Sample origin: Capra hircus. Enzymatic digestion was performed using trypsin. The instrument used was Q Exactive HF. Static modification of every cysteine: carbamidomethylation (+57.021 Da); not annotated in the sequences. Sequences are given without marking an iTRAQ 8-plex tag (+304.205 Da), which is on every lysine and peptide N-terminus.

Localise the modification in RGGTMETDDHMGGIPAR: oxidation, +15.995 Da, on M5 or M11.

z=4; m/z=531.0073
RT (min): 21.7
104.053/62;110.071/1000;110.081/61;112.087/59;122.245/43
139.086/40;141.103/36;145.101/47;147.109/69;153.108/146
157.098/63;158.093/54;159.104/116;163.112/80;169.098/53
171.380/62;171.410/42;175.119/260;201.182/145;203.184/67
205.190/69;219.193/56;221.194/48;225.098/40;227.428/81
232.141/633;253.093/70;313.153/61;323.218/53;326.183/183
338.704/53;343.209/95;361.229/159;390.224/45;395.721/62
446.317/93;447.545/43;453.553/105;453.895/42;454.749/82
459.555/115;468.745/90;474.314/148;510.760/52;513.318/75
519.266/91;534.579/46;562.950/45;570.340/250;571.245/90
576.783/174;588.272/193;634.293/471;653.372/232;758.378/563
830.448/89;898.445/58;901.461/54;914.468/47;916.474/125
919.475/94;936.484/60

Placement on M11 fits b7^2+ at 519.266, b8^2+ at 576.783 and b9^2+ at 634.293; placement on M5 does not. The modification resides on M11; written in full, RGGTMETDDHM[Oxidation]GGIPAR.

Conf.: 99%
Fragment matches: 175.119 [y1], 343.209 [y3], 513.318 [y5], 570.340 [y6], 338.704 [b4^2+], 936.484 [b6], 468.745 [b6^2+], 519.266 [b7^2+], 576.783 [b8^2+], 634.293 [b9^2+], 158.093 [y1-17], 326.183 [y3-17], 653.372 [y7-64], 395.721 [b5-17^2+], 919.475 [b6-17], 510.760 [b7-17^2+], 141.103 [int PA-28], 169.098 [int PA], 225.098 [int DH-28], 253.093 [int DH], 104.053 [imm. M], 110.071 [imm. H], 112.087 [imm. R-17]